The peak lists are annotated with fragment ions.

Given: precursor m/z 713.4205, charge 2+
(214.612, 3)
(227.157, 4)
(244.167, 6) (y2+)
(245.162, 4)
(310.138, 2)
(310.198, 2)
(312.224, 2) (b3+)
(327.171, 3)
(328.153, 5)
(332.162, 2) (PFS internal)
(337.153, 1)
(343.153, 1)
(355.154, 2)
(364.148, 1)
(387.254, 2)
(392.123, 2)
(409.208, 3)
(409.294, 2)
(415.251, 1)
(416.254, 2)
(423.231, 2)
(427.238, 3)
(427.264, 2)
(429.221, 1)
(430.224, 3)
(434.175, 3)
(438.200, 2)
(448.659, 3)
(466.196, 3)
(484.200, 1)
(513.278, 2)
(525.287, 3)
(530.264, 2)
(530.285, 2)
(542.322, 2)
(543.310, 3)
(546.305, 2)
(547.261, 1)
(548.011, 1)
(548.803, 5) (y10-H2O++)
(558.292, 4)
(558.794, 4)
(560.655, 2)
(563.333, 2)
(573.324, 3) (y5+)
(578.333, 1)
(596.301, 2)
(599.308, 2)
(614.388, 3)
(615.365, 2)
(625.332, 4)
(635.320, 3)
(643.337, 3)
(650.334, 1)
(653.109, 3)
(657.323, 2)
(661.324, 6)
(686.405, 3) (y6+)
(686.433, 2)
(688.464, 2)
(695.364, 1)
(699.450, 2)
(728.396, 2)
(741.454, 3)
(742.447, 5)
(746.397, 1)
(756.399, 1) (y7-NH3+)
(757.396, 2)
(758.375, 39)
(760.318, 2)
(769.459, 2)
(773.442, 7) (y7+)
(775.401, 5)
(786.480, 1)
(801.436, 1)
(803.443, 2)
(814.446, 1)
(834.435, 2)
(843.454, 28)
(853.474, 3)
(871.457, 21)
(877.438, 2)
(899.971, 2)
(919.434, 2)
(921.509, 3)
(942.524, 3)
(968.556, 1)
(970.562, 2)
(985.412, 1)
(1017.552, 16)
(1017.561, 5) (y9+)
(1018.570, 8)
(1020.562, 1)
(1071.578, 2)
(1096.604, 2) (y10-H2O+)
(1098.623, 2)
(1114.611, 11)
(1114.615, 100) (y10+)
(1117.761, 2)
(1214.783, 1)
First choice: VIVPPFSITDIPK
Match probability: 0.99
Next best: nothing close
Elemental formula: C69H112N14O18 | Calculated mass: 1424.8279 Da | Bonds covered: 6 of 12 | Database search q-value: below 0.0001 | Protein match: Translocation protein sec63 (sec63, Q9HGN7) | Species: Schizosaccharomyces pombe | Precursor neutral mass: 1424.826 Da | Order not fixed by the main ion series: V1-V3, P5-F6, T9-I11, P12-K13

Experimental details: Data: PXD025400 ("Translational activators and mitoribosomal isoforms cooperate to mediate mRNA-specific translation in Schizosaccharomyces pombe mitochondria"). The sample under study is from Schizosaccharomyces pombe 927. Conditions of this sample: material: mitochondria; extract: anti-cMyc immunoprecipitate. Protease for the digest: trypsin. The data come from timsTOF Pro.